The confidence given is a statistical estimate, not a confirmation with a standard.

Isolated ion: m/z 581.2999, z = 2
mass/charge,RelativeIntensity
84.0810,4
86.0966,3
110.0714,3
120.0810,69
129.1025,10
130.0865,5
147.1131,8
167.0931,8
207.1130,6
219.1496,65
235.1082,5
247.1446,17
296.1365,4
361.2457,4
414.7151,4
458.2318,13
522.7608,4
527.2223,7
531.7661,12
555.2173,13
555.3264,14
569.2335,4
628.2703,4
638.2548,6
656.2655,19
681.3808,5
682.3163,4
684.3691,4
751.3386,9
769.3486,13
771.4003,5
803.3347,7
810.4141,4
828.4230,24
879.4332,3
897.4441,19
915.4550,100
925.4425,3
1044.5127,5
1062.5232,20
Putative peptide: not identified

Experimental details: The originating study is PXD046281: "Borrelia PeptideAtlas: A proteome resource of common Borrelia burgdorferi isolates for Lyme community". organism=Borreliella burgdorferi.